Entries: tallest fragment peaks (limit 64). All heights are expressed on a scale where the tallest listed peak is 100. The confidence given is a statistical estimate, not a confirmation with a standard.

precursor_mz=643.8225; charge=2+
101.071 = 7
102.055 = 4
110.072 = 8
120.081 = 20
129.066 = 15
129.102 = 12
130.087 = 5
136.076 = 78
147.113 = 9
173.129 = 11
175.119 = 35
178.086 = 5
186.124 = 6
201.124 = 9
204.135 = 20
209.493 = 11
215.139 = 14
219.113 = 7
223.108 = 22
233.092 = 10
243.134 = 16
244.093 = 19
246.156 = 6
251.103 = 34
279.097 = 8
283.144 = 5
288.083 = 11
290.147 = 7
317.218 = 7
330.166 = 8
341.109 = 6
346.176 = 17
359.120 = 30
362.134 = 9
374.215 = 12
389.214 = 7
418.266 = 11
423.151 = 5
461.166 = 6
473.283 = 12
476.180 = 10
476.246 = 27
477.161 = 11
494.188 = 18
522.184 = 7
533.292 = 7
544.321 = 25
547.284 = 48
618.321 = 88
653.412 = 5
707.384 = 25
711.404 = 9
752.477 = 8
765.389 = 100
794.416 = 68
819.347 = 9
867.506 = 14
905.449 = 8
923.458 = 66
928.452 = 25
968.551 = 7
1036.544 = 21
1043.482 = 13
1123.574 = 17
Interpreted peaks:
| m/z | ion |
|---|---|
| 175.119 | y1 +R |
| 246.156 | y2 +A |
| 374.215 | y3 +Q |
| 473.283 | y4 +V |
| 544.321 | y5 +A |
| 707.384 | y6 +Y |
| 794.416 | y7 +S |
| 923.458 | y8 +E |
| 1036.544 | y9 +I |
| 1123.574 | y10 +S |
| 251.103 | b2 +YS |
| 905.449 | y8-H2O |
| 233.092 | b2-H2O |
| 346.176 | b3-H2O |
| 223.108 | a2 |
| 330.166 | int(SIE) |
| 101.071 | imm Q |
| 102.055 | imm E |
| 136.076 | imm Y |
Proposed sequence: YSIESYAVQAR, probability 99%
Modified residues: none
Precursor error: +0.1 ppm
Matched intensity: 40%
Cleavages seen: 10 of 10
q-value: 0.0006
Order not fixed by the main ion series: none

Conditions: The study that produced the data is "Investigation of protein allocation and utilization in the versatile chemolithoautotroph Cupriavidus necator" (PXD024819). organism=Cupriavidus necator H16. Sample details: strain: H16 (DSM 428); genome: GCA_000009285.2; material: whole cells; setting: chemostat steady state; medium: minimal medium, ammonium limitation (fructose carbon source); dilution rate: 0.20 per hour. Digested with trypsin. The instrument was Q Exactive HF, and the fragmentation method was HCD.